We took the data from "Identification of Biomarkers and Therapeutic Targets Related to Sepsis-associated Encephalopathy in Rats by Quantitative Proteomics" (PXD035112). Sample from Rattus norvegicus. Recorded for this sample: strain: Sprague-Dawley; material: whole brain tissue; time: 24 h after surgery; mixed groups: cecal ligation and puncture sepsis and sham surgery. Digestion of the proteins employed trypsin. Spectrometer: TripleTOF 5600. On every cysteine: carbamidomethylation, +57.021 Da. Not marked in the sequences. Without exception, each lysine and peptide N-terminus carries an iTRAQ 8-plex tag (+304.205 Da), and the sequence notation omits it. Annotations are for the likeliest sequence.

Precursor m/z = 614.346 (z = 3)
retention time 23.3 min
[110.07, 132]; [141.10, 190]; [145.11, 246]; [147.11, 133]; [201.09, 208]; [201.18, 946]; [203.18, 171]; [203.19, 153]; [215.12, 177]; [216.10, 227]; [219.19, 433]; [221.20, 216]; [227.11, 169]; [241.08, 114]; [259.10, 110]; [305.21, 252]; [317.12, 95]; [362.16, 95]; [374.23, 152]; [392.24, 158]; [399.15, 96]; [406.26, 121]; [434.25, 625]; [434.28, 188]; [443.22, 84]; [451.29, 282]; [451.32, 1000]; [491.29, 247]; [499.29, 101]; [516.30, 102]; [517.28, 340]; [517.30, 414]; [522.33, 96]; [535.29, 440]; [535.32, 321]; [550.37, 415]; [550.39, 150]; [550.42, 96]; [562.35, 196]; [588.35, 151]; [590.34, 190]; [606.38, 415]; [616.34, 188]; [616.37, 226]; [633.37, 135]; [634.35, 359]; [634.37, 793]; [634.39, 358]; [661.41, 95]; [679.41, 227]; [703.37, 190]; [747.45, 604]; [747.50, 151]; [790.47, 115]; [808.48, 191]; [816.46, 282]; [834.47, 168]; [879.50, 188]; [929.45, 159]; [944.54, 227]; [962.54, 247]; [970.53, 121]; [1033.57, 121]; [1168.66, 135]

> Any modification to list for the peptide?
None.

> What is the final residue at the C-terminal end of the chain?
It is lysine (K).

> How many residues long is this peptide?
The peptide has 11 residues.

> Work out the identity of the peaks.
y1 (451.32), y2 (550.39), y3 (679.41), y4 (808.48), y5 (879.50), b1 (434.25), b2 (535.29), b3 (634.37), b4 (747.45), b5 (834.47), b6 (962.54), b7 (1033.57), y1-NH3 (434.28), y3-H2O (661.41), y4-H2O (790.47), b2-H2O (517.30), b3-H2O (616.37), b5-H2O (816.46), b6-H2O (944.54), a1 (406.26), a3 (606.38), tag ion (305.21)

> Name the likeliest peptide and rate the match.
ETVLSQAEEVK - high, 99%